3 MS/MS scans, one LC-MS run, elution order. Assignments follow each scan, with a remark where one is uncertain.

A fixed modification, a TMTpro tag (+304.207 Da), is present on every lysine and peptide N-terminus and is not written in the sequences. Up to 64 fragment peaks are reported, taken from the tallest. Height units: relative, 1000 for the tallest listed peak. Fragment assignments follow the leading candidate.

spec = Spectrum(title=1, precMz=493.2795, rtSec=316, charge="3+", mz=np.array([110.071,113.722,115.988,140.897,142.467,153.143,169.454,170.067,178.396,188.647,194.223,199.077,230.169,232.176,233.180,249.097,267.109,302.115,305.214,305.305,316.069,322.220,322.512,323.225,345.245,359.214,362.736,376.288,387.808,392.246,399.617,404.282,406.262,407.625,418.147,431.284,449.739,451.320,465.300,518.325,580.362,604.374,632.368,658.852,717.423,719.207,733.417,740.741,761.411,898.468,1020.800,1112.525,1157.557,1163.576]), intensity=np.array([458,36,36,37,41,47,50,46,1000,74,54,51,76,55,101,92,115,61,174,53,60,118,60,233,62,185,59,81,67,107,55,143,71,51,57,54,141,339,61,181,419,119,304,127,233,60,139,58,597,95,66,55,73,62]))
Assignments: 761.411 b4; 110.071 H immonium; 580.362 y2; 451.320 y1; 632.368 b3; 717.423 y3; 359.214 y3++; 518.325 b2; 305.214 cleaved tag; 404.282 b1; 449.739 b5++; 733.417 a4; 604.374 a3; 267.109 int(EH); 898.468 b5; 249.097 int(EH-H2O); 376.288 a1
Top hit: VNNEHEK 0.95
Precursor error: -1.0 ppm
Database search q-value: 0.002
Protein's organism: Saccharomyces cerevisiae

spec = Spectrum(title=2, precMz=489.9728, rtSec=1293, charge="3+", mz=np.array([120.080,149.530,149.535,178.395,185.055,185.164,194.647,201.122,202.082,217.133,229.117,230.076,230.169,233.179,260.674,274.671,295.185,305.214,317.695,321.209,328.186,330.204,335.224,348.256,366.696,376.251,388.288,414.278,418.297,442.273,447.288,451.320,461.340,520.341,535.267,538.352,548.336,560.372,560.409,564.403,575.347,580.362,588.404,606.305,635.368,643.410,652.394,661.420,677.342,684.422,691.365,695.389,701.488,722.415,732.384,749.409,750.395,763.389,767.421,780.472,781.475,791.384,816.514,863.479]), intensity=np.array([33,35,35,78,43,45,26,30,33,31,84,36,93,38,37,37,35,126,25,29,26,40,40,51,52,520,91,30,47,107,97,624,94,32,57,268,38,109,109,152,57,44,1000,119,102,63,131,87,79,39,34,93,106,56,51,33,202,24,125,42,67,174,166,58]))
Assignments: 588.404 b3; 451.320 y1; 376.251 b1; 538.352 y2; 750.395 y4-NH3; 816.514 b5; 652.394 y3; 305.214 cleaved tag; 767.421 y4; 560.409 a3; 701.488 b4; 635.368 y3-NH3; 461.340 a2; 229.117 int(LD); 863.479 y5-NH3; 348.256 a1; 260.674 y2-H2O++; 230.076 int(DN); 749.409 y4-H2O; 202.082 int(NS); 520.341 y2-H2O; 201.122 int(LD-CO); 328.186 int(VLD); 317.695 y3-H2O++
Top hit: AIVLDNSK 0.95
Precursor error: +0.8 ppm
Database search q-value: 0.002
Protein's organism: Saccharomyces cerevisiae

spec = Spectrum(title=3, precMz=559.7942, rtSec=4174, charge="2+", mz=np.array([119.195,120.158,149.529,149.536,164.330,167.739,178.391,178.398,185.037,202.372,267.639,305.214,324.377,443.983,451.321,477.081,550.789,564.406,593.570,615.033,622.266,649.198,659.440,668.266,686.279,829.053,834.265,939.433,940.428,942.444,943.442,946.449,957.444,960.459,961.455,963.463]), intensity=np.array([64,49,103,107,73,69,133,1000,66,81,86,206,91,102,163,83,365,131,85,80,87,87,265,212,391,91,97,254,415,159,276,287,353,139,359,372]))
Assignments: no ion series assigned
Top hit: none found

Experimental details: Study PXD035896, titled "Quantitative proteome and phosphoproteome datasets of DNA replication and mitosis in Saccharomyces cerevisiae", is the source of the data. The sample material stems from Saccharomyces cerevisiae. The digest was prepared with trypsin. Fragmentation by HCD.